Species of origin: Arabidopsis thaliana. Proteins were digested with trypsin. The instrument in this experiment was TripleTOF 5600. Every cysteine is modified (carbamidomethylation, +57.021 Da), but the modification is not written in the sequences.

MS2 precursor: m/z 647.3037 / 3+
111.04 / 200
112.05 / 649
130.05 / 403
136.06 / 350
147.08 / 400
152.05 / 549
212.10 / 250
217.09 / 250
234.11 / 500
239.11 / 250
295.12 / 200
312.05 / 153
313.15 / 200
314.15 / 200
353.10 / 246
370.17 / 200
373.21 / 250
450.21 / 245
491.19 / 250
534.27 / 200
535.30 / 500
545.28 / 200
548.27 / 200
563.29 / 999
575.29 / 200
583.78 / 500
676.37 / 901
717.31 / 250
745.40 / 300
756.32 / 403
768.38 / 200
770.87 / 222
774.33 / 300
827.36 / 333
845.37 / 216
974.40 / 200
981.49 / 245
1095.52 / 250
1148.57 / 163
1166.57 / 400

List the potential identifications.
HTGPGILSM[+15.9949]ANAGPNTNGSQ, probability 0.99

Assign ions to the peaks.
130.05 y1-NH3, 147.08 y1, 212.10 int. PN, 234.11 y2, 239.11 b2, 370.17 int. GPNT, 450.21 b5, 535.30 a6, 545.28 b6-H2O, 548.27 b11²⁺, 563.29 b6, 583.78 b12²⁺, 676.37 b7, 717.31 y7, 745.40 b8-H2O, 756.32 y8-H2O, 768.38 b16²⁺, 774.33 y8, 827.36 y9-H2O, 845.37 y9, 981.49 b10, 1095.52 b11, 1148.57 b12-H2O, 1166.57 b12

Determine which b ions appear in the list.
b2, b5, b6, b7, b10, b11, b12 and b16.

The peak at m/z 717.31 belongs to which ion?
You are looking at y7 at m/z 717.31, which corresponds to the last 7 residues (PNTNGSQ), charge 1+.